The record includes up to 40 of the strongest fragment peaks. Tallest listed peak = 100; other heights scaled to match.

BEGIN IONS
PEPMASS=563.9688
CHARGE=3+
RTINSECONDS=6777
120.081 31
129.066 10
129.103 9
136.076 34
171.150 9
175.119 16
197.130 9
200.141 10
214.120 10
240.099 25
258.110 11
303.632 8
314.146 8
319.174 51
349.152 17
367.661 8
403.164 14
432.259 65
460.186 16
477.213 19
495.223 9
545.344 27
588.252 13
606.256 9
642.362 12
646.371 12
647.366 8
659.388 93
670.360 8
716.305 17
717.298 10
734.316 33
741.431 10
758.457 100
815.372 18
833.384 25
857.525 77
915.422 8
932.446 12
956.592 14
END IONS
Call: EQYGQQVVVNLLGSR
Assignment confidence: 99%
Modifications: none; Monoisotopic mass: 1688.8846 Da; Backbone bonds with an ion: 10 of 14; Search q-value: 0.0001; Species: Homo sapiens; Precursor neutral mass: 1688.885 Da; Residues the ladder does not order: E1-Q2, Y3-Q5, G13-S14
Fragment annotation:
* 175.119 = y1
* 319.174 = y3
* 432.259 = y4
* 545.344 = y5
* 659.388 = y6
* 758.457 = y7
* 857.525 = y8
* 956.592 = y9
* 258.110 = b2
* 606.256 = b5
* 734.316 = b6
* 833.384 = b7
* 932.446 = b8
* 642.362 = y6-NH3
* 741.431 = y7-NH3
* 240.099 = b2-H2O
* 403.164 = b3-H2O
* 460.186 = b4-H2O
* 716.305 = b6-H2O
* 815.372 = b7-H2O
* 915.422 = b8-NH3
* 214.120 = int. VN
* 314.146 = int. GQQ
* 349.152 = int. QYG
* 477.213 = int. QYGQ
* 136.076 = immonium Y

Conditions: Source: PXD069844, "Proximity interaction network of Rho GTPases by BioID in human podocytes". The analysed material came from Homo sapiens. Sample details: material: immortalized podocytes, streptavidin pulldown; treatment: BioID bait Rac1; genotype: nucleotide-free mutant. Proteolytic enzyme: trypsin. Spectrometer: Orbitrap Fusion.